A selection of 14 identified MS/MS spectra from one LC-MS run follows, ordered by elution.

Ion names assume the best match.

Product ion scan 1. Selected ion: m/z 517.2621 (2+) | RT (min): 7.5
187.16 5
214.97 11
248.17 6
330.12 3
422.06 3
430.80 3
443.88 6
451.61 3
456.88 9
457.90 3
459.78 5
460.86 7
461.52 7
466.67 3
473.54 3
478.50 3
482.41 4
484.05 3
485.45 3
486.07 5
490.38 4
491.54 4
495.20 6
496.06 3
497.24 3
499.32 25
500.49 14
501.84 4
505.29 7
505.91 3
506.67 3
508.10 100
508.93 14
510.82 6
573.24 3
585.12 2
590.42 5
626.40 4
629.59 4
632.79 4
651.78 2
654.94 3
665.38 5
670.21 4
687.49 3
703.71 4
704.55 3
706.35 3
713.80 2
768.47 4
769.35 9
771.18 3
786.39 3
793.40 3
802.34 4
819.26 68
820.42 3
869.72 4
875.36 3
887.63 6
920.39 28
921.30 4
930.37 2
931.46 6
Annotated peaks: 248.17 y2, 590.42 y5, 819.26 y7, 920.39 y8, 214.97 b2, 786.39 b7, 802.34 y7-NH3, 670.21 b6-NH3, 769.35 b7-NH3, 187.16 a2, 508.10 precursor-H2O++, 820.42 y7 isotope, 921.30 y8 isotope
Peptide call: ITDNENVTK
Confidence in the match: confident
Precursor error: +0.9 ppm
Share of listed intensity explained: 51%
Protein's organism: Eubacterium maltosivorans
Residues the ladder does not order: D3-N4, E5-V7, T8-K9

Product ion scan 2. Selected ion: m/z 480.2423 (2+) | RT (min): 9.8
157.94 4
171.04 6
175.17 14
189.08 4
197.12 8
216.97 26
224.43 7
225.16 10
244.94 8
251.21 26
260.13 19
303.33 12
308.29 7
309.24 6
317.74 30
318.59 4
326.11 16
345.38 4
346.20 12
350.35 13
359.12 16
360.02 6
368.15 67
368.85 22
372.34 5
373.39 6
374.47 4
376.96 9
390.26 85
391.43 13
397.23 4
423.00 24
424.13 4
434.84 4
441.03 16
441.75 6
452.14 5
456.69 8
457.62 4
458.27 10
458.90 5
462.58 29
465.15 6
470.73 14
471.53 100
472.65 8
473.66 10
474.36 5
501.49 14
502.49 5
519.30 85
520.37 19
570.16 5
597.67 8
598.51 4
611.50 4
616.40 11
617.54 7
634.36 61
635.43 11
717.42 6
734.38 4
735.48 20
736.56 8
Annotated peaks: 175.17 y1, 303.33 y2, 390.26 y3, 519.30 y4, 260.13 y4++, 634.36 y5, 317.74 y5++, 735.48 y6, 368.15 y6++, 225.16 b2, 326.11 b3, 441.03 b4, 570.16 b5, 372.34 y3-H2O, 616.40 y5-H2O, 717.42 y6-H2O, 308.29 b3-H2O, 197.12 a2, 471.53 precursor-H2O++, 391.43 y3 isotope, 520.37 y4 isotope, 635.43 y5 isotope, 736.56 y6 isotope
Peptide call: [Gln->pyro-Glu]-QITDESKR
Confidence in the match: confident
Precursor error: -2.0 ppm
Share of listed intensity explained: 63%
Protein's organism: Eubacterium maltosivorans
Residues the ladder does not order: Q1-I2

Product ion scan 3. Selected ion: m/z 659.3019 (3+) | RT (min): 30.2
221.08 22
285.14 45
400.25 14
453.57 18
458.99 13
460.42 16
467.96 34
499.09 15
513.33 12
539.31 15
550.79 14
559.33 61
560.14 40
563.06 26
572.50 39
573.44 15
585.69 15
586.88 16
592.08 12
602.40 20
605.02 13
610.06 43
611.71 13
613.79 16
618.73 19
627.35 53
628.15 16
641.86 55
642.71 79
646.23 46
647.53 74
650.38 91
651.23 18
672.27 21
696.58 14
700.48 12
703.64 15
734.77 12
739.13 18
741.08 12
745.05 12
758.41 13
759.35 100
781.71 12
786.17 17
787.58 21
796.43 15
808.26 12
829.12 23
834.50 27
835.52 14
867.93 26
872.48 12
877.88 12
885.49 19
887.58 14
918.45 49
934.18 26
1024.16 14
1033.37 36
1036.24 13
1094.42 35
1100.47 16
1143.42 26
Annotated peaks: 796.43 y7, 513.33 y9++, 563.06 y10++, 867.93 y15++, 786.17 b13++, 877.88 b15-H2O++, 834.50 b14-H2O++ or b7-H2O
Peptide call: QLNAC[Propionamide]HNVTQQDFDSGK
Confidence in the match: fairly confident
Precursor error: -0.8 ppm
Share of listed intensity explained: 8%
Protein's organism: Eubacterium maltosivorans
Residues the ladder does not order: Q1-L2, N3-N7, T9-Q10, Q11-F13, D14-K17

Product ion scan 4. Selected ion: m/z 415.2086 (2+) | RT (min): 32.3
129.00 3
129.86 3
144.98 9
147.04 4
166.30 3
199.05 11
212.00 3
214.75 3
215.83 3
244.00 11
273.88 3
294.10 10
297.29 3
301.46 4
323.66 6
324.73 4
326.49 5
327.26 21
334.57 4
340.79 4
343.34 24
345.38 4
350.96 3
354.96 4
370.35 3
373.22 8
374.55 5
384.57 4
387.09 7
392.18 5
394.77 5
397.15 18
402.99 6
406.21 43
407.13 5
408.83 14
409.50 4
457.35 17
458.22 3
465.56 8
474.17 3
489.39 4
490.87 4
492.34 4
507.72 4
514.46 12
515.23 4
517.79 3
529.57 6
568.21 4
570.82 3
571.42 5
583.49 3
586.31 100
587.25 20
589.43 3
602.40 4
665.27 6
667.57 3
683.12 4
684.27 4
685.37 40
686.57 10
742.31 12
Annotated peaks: 147.04 y1, 294.10 y2, 457.35 y3, 586.31 y4, 685.37 y5, 343.34 y5++, 742.31 y6, 144.98 b2, 244.00 b3, 373.22 b4, 568.21 y4-H2O, 665.27 b6-H2O, 406.21 precursor-H2O++, 458.22 y3 isotope, 587.25 y4 isotope, 686.57 y5 isotope
Peptide call: SGVEYFK
Confidence in the match: confident
Precursor error: +1.1 ppm
Share of listed intensity explained: 56%
Protein's organism: Eubacterium maltosivorans
Residues the ladder does not order: none

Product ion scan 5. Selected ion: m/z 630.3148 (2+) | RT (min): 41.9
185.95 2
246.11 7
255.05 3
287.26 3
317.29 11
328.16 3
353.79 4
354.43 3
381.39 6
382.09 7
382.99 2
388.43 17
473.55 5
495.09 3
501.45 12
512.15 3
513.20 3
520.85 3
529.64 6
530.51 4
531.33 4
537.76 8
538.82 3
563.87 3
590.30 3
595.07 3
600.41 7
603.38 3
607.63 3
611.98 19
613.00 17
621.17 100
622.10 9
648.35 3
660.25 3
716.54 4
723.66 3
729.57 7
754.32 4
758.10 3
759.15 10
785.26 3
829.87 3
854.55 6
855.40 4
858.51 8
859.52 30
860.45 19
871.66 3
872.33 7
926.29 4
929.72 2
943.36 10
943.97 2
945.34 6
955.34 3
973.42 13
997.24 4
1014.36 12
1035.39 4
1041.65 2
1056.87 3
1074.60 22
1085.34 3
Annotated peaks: 246.11 y2, 317.29 y3, 388.43 y4, 501.45 y5, 600.41 y6, 729.57 y7, 858.51 y8, 973.42 y9, 1074.60 y10, 537.76 y10++, 287.26 b3, 531.33 b5, 660.25 b6, 759.15 b7, 872.33 b8, 943.36 b9, 1014.36 b10, 854.55 b8-H2O, 621.17 precursor-H2O++
Peptide call: NATDEEVLAAAR
Confidence in the match: confident
Precursor error: -0.2 ppm
Share of listed intensity explained: 53%
Protein's organism: Eubacterium maltosivorans
Residues the ladder does not order: N1-A2, A11-R12

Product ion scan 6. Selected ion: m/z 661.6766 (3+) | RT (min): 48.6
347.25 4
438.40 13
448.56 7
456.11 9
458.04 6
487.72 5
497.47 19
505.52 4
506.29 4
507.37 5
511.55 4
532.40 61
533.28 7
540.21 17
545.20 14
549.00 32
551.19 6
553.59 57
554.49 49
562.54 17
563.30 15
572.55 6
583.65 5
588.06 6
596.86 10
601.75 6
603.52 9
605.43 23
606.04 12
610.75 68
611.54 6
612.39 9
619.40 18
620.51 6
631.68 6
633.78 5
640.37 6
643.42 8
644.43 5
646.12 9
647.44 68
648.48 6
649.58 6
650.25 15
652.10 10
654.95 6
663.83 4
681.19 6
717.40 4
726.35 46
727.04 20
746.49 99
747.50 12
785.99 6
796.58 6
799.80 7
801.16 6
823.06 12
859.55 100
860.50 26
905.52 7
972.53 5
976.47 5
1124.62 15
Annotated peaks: 347.25 y3, 532.40 y5, 647.44 y6, 746.49 y7, 859.55 y8, 652.10 y12++, 823.06 y15++, 549.00 y15+++, 438.40 b4, 796.58 b7, 456.11 b8++, 1124.62 b10, 619.40 b11++, 726.35 b13++, 497.47 b9-H2O++, 610.75 b11-H2O++, 533.28 y5 isotope, 648.48 y6 isotope, 747.50 y7 isotope, 860.50 y8 isotope
Peptide call: [Gln->pyro-Glu]-QVKVDKDNTIIVDGQGDR
Confidence in the match: confident
Precursor error: +0.5 ppm
Share of listed intensity explained: 59%
Protein's organism: Eubacterium maltosivorans
Residues the ladder does not order: Q1-K3, D5-K6, T9-I10, G14-Q15, G16-R18

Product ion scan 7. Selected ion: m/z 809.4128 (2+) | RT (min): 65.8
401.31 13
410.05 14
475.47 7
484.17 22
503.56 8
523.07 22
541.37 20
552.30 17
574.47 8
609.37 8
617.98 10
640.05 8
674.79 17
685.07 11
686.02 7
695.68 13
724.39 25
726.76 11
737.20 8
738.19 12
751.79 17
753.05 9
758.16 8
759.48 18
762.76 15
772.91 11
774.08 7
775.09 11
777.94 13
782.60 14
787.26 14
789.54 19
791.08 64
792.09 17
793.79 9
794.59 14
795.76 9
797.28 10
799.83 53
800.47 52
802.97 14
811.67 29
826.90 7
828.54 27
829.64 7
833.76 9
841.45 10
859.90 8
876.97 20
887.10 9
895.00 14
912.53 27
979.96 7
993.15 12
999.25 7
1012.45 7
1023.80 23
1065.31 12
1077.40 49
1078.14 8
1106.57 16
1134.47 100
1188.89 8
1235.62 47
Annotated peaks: 552.30 y4, 794.59 y6, 1077.40 y9, 1134.47 y10, 1235.62 y11, 724.39 y13++, 484.17 b5, 541.37 b6, 609.37 y11-H2O++, 800.47 precursor-H2O++, 795.76 y6 isotope
Peptide call: AVVLTGPGELEM[Oxidation]TER
Confidence in the match: confident
Precursor error: +1.9 ppm
Share of listed intensity explained: 32%
Protein's organism: Eubacterium maltosivorans
Residues the ladder does not order: A1-V2, V3-L4, P7-E9, L10-E11, M12-R15

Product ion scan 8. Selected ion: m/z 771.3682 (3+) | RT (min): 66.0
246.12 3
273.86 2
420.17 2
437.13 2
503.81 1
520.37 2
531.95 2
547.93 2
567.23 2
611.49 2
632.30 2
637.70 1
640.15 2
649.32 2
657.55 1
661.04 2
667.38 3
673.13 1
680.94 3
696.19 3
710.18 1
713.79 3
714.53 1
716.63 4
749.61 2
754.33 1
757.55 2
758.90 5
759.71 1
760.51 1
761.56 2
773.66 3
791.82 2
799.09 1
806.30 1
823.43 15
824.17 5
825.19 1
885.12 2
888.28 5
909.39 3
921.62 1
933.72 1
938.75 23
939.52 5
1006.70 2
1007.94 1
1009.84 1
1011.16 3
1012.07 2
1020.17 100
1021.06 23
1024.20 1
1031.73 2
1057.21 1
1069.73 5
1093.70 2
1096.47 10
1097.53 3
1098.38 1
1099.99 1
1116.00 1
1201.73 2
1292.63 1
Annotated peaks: 1093.70 y9, 823.43 y15++, 888.28 y16++, 938.75 y17++, 1020.17 y18++, 1069.73 y19++, 437.13 b3, 667.38 b5, 520.37 b4-H2O, 246.12 a2
Peptide call: C[Propionamide]VYTEPEVAGVGLTEKDC[Propionamide]EK
Confidence in the match: fairly confident
Precursor error: +5.0 ppm
Share of listed intensity explained: 54%
Protein's organism: Eubacterium maltosivorans
Residues the ladder does not order: P6-V11, G12-K20

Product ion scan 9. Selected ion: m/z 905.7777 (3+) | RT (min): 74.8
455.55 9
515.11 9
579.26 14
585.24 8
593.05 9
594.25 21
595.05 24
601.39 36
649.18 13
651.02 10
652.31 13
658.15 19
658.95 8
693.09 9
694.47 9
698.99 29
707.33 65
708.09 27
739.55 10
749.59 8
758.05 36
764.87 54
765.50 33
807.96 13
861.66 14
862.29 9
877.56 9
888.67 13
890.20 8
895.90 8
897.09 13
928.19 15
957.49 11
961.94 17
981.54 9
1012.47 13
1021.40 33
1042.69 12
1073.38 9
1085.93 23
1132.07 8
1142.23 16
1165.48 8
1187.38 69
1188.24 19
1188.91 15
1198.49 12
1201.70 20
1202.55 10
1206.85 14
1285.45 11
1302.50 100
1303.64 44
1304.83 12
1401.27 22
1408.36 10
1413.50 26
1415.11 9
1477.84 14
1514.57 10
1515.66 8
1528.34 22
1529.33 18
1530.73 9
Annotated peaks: 1187.38 y10, 594.25 y10++, 1302.50 y11, 1514.57 y13, 758.05 y13++, 515.11 b4, 601.39 b11++, 1413.50 b13, 707.33 b13++, 764.87 b14++, 877.56 b16++, 928.19 b17++, 1021.40 b19++, 1073.38 y9-NH3, 1285.45 y11-NH3, 658.15 y5-NH3 or b12++, 1206.85 y22++ or b22++, 1188.24 y10 isotope, 1303.64 y11 isotope, 1515.66 y13 isotope
Peptide call: C[Propionamide]KIVGGC[Propionamide]ANNVLVDPQTGEELEER
Confidence in the match: fairly confident
Precursor error: +4.0 ppm
Share of listed intensity explained: 50%
Protein's organism: Eubacterium maltosivorans
Residues the ladder does not order: C1-V4, G5-V11, L12-V13, P15-Q16, G18-E19, E20-R24

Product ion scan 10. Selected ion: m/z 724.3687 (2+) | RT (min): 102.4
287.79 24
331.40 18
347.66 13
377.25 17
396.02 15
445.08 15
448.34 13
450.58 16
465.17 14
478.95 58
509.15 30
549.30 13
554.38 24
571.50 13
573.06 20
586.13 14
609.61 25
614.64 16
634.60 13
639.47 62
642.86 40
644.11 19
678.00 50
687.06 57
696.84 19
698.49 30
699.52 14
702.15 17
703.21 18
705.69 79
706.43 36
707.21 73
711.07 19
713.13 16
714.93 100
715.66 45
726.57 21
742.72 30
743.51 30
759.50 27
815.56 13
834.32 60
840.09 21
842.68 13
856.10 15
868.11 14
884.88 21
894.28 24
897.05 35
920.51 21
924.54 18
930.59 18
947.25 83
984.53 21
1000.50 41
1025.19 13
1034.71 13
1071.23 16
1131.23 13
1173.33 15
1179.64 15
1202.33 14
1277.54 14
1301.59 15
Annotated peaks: 377.25 y3, 448.34 y4, 634.60 y6, 705.69 y7, 834.32 y8, 947.25 y9, 1277.54 y12, 639.47 y12++, 1000.50 b10, 1301.59 b13, 714.93 precursor-H2O++
Peptide call: GLVGC[Propionamide]IEAADAMVK
Confidence in the match: confident
Precursor error: +1.2 ppm
Share of listed intensity explained: 29%
Protein's organism: Eubacterium maltosivorans
Residues the ladder does not order: G1-L2, V3-C5, A9-D10, M12-V13

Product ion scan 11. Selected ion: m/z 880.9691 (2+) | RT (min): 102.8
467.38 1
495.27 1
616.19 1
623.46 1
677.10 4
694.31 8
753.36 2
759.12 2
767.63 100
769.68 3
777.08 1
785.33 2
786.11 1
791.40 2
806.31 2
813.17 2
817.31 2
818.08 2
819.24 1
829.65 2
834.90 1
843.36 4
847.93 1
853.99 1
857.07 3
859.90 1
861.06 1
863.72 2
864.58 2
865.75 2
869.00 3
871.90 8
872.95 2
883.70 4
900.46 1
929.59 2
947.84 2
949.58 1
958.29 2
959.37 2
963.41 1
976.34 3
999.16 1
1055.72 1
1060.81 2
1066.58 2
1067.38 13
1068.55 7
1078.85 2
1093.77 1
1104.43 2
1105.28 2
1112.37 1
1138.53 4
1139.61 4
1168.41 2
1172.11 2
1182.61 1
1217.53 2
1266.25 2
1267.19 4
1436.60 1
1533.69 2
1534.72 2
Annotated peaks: 1067.38 y9, 1138.53 y10, 1533.69 y15, 767.63 y15++, 694.31 b8, 1104.43 b12, 1217.53 b13, 871.90 precursor-H2O++, 1068.55 y9 isotope, 1139.61 y10 isotope, 1534.72 y15 isotope
Peptide call: NIPGLGAAPESPIYFSK
Confidence in the match: confident
Precursor error: +5.2 ppm
Share of listed intensity explained: 60%
Protein's organism: Eubacterium maltosivorans
Residues the ladder does not order: N1-I2, P3-A7, P9-P12, Y14-K17

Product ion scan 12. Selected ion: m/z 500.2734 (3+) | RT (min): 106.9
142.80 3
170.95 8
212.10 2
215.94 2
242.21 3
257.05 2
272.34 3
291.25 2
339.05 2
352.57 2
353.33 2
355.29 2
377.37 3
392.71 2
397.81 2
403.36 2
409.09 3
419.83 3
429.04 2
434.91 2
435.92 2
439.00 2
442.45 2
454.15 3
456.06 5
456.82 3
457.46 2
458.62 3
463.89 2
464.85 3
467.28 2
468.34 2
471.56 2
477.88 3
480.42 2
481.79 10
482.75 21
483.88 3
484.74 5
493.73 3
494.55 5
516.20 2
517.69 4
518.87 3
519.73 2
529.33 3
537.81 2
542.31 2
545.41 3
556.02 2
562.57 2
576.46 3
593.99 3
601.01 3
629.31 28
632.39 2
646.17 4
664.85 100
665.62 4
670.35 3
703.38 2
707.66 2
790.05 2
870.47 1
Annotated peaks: 545.41 y6, 601.01 y11++, 629.31 y12++, 664.85 y13++, 242.21 b3
Peptide call: GIAGDFFVFKAAGAK
Confidence in the match: fairly confident
Precursor error: +0.2 ppm
Share of listed intensity explained: 43%
Protein's organism: Eubacterium maltosivorans
Residues the ladder does not order: G1-I2, D5-F9, K10-K15

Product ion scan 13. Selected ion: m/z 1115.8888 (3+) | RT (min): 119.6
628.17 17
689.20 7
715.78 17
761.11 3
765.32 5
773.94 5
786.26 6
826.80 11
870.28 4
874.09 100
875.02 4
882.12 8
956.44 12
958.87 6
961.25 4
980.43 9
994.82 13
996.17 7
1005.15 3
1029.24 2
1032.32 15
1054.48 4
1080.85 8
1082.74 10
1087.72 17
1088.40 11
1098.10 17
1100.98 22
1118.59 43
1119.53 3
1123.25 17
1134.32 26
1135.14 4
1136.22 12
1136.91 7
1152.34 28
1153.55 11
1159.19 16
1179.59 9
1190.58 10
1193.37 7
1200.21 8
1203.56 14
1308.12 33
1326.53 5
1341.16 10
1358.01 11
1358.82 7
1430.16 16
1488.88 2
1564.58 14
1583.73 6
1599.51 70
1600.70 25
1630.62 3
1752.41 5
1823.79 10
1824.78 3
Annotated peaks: 961.25 y9, 1032.32 y10, 874.09 y17++, 958.87 y19++, 994.82 y20++, 1152.34 y23++, 956.44 b9, 1564.58 b31++
Peptide call: NVSDLNLAESAMLAGLPQAPSAYAPNANFEAAK
Confidence in the match: fairly confident
Precursor error: +2.9 ppm
Share of listed intensity explained: 24%
Protein's organism: Eubacterium maltosivorans
Residues the ladder does not order: N1-E9, A11-L13, G15-L16, P17-Y23, P25-A31, A32-K33

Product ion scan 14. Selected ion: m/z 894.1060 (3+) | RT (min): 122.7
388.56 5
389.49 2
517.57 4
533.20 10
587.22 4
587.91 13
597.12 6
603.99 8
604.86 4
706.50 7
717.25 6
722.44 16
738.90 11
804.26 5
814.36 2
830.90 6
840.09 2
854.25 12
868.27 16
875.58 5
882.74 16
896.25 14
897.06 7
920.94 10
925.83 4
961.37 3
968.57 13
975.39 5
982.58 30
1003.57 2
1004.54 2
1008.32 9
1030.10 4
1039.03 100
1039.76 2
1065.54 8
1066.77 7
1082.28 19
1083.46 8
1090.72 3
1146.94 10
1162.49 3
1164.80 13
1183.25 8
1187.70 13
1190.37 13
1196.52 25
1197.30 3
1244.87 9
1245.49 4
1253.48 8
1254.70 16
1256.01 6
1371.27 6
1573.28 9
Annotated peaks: 717.25 y6, 882.74 y15++, 868.27 b15++, 925.83 b16++, 982.58 b17++, 1039.03 b18++, 1082.28 b19++, 1146.94 b20++, 1196.52 b21++, 1253.48 b22++, 587.22 y5-NH3, 1030.10 b18-H2O++, 1187.70 b21-H2O++, 1244.87 b22-H2O++
Peptide call: NAIDEMELDNKEAVYDLLSEVNR
Confidence in the match: fairly confident
Precursor error: +9.8 ppm
Share of listed intensity explained: 47%
Protein's organism: Eubacterium maltosivorans
Residues the ladder does not order: N1-L8, D9-Y15

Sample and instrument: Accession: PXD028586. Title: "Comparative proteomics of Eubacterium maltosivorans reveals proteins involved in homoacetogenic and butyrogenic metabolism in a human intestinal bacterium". In terms of species, the sample is from Eubacterium maltosivorans. Eubacterium maltosivorans, a human intestinal acetogen, was grown on lactate plus acetate, on H2/CO2, or on glucose to find proteins involved in lactate use and in the Wood-Ljungdahl pathway. Cell proteomes from each growth condition (three biological replicates each) were compared. The sample: material: cells; time: late exponential phase. Peptides were produced with trypsin as the protease. Measured on LTQ Orbitrap (CID). Fragment m/z values are accurate only to about 0.5.